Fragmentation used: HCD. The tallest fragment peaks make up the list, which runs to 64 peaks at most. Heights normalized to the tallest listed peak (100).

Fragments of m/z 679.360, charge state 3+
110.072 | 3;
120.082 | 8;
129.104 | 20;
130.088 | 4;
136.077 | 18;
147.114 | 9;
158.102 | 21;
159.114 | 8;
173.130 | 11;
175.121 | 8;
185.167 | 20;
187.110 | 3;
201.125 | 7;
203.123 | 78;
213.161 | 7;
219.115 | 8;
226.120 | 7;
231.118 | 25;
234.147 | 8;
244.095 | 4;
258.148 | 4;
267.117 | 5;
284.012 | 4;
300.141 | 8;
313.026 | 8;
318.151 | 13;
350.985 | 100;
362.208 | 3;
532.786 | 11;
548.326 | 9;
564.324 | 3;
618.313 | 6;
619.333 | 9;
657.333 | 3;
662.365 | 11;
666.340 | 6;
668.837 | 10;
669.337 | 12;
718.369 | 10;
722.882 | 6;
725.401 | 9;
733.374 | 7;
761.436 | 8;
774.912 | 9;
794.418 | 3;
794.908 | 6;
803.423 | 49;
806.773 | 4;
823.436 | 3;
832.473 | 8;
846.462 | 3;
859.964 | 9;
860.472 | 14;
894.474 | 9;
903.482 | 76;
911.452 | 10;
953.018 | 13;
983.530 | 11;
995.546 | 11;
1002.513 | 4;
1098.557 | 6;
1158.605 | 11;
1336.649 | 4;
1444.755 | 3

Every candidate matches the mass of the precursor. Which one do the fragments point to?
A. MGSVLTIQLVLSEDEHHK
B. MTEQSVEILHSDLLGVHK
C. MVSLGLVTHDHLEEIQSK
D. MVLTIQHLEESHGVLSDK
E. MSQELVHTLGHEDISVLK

Answer: C (MVSLGLVTHDHLEEIQSK).

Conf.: secure, 99%
Assigned peaks:
* 110.07 = H immonium
* 129.10 = y1-H2O
* 130.09 = y1-NH3
* 147.11 = y1
* 159.11 = internal-VS-CO
* 173.13 = internal-SL-CO
* 185.17 = internal-LV-CO
* 187.11 = internal-VS
* 201.13 = internal-SL
* 203.12 = a2
* 213.16 = internal-LV
* 231.12 = b2
* 234.15 = y2
* 258.15 = internal-SLG
* 300.14 = b3-H2O
* 318.15 = b3
* 362.21 = y3
* 618.31 = y10^2+
* 668.84 = y11^2+
* 669.34 = y11^2+ iso1
* 718.37 = y12^2+
* 733.37 = y6
* 774.91 = y13^2+
* 794.42 = y14-H2O^2+
* 794.91 = y14-NH3^2+
* 803.42 = y14^2+
* 846.46 = y7
* 859.96 = y15^2+
* 860.47 = y15^2+ iso1
* 894.47 = y16-H2O^2+
* 903.48 = y16^2+
* 953.02 = y17^2+
* 983.53 = y8
* 1098.56 = y9
* 1336.65 = y11